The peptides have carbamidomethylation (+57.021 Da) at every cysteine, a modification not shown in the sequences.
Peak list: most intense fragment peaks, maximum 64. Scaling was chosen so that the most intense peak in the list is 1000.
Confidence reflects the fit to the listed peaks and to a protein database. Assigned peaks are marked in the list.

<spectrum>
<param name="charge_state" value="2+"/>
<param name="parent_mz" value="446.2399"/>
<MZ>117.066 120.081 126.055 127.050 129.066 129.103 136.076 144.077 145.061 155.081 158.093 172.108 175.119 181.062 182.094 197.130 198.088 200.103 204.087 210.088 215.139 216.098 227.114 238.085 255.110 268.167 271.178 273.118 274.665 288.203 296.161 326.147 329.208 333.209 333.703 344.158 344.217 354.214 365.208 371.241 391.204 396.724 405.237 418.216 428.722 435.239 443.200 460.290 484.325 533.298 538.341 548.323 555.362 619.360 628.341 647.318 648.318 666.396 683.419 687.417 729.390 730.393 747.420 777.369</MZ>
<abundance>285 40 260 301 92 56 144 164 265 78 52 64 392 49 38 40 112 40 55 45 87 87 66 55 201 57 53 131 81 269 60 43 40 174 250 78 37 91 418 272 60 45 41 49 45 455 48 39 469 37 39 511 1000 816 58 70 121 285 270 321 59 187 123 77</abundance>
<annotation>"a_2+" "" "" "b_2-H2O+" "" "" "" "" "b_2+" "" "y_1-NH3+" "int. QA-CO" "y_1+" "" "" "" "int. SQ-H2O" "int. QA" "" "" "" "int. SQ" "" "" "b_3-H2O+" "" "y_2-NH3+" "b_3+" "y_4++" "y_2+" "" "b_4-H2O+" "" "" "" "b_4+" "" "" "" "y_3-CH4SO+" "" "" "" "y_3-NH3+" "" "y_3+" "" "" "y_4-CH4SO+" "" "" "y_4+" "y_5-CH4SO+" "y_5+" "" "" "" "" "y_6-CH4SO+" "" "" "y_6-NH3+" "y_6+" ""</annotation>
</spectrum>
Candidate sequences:
- GSQAIM(ox)LR (0.99)
Modifications: oxidation on M6
Formula: C36H66N12O12S
Error: +1.0 ppm
Share of listed intensity explained: 64%
Backbone bonds with an ion: 6 of 7
Protein's organism: Homo sapiens
Observed mass: 890.465 Da

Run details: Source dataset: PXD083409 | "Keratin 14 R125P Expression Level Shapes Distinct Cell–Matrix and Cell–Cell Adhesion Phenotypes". Biological source: Homo sapiens. The sample: material: integrin adhesion complexes from keratinocytes; time: 72 h culture; extract: DTBP-crosslinked integrin adhesion complex isolation, in-gel trypsin digestion. Proteins were proteolysed with trypsin. Recorded on Q Exactive HF.